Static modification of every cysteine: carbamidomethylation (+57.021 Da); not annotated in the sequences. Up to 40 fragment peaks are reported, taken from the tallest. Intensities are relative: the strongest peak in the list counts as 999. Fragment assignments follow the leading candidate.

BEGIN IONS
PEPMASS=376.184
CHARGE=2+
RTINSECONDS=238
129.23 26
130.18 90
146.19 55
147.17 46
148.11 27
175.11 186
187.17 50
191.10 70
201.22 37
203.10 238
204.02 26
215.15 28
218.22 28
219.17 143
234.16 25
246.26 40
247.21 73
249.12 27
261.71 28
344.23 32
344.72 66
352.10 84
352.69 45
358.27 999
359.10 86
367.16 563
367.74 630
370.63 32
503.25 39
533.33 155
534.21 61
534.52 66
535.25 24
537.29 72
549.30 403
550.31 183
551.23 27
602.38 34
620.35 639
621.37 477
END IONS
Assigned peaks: y1-H2O (129.23) | y1-NH3 (130.18) | y1 (147.17) | a2 (191.10) | y2 (218.22) | b2 (219.17) | prec-H2O^2 (367.16) | y5 (533.33) | y6-H2O (602.38) | y6 (620.35)
First choice: MSSEVAK, probability 0.90
Modifications: none; Theoretical neutral mass: 750.3582 Da; Order taken from the database: S3-V5

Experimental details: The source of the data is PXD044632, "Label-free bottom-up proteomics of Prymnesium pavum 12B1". Sample from Prymnesium parvum. Proteins were subjected to digestion with trypsin. Note that the data were acquired on Orbitrap Fusion with CID fragmentation. Fragment m/z values are accurate only to about 0.5.